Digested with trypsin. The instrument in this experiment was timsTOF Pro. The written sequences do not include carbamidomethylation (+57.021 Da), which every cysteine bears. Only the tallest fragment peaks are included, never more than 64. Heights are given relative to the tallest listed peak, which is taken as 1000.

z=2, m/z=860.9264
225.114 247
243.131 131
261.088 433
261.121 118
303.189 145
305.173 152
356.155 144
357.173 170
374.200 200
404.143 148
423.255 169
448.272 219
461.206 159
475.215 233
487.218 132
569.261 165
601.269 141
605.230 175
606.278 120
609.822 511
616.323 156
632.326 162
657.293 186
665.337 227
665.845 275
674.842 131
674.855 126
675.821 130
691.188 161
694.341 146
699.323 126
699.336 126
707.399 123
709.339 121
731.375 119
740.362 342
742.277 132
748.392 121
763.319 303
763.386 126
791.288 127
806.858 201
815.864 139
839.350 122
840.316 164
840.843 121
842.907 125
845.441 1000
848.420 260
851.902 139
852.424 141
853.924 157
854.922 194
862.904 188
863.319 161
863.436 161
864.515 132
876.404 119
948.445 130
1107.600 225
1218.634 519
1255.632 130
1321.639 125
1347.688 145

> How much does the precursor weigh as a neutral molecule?
M = (m/z − 1.00728) × 2 = 1719.838 Da.

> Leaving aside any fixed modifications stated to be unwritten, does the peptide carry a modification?
No modifications to list.

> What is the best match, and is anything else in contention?
ELMEPYIPHYTSLK, probability 99%

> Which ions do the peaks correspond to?
| m/z | ion |
|---|---|
| 243.13 | b2 |
| 356.16 | b3-H2O |
| 374.20 | int. PYI |
| 448.27 | y4 |
| 609.82 | y10 2+ |
| 665.34 | y11-H2O 2+ |
| 699.34 | int. PHYTSL |
| 748.39 | y6 |
| 763.32 | b6 |
| 845.44 | y7 |
| 876.40 | b7 |
| 1218.63 | y10 |
| 1347.69 | y11 |

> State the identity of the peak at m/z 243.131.
The ion observed at m/z 243.131 is b2. It represents the first 2 residues (EL), charge 1+.

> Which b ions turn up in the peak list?
b2, b6 and b7.